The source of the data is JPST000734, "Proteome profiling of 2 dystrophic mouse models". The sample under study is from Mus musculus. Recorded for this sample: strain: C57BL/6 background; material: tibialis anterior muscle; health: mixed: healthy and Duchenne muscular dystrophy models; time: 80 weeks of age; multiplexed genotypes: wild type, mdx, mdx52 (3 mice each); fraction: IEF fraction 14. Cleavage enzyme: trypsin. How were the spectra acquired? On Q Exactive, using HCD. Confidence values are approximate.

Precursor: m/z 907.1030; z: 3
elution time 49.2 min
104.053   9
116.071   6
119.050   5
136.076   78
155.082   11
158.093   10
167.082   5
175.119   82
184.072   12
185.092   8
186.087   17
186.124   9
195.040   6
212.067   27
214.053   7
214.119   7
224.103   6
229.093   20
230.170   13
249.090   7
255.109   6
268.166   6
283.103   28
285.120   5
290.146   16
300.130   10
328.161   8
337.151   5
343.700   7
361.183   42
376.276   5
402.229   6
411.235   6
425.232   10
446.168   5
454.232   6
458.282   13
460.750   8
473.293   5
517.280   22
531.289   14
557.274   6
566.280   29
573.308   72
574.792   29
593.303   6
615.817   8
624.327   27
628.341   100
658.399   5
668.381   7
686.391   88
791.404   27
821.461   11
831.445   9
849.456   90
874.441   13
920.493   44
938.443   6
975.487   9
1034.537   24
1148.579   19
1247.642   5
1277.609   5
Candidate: [TMT6plex]-K[Succinyl]DLYANNVMSGGTTM[Oxidation]YPGIADR (prob. 75%) / [TMT6plex]-K[Succinyl]DLYANNVM[Oxidation]SGGTTMYPGIADR (prob. 15%)
From protein: Actin, alpha skeletal muscle (Acta1, P68134); Position in protein: 293-314; Organism: Mus musculus
Peak identities for the first candidate: imm(M) (104.053), imm(Y) (136.076), int PG (155.082), y1-17 (158.093), y1 (175.119), int AN (186.087), int NV-28 (186.124), int NV (214.119), int NN (229.093), intact tag (230.170), int TM[Oxidation] (249.090), int PGI (268.166), y2 (290.146), int ANN (300.130), int NNV (328.161), b3(2+) (343.700), y3 (361.183), b4(2+) (425.232), int PGIAD (454.232), b1 (458.282), b5(2+) (460.750), y5 (531.289), b7-17(2+) (566.280), b2 (573.308), b7(2+) (574.792), b8-17(2+) (615.817), b8(2+) (624.327), y6 (628.341), a3 (658.399), b3-18 (668.381), b3 (686.391), y7 (791.404), a4 (821.461), b4-18 (831.445), b4 (849.456), y8-64 (874.441), b5 (920.493), y8 (938.443), y9-64 (975.487), b6 (1034.537), b7 (1148.579), b8 (1247.642), y13-64 (1277.609)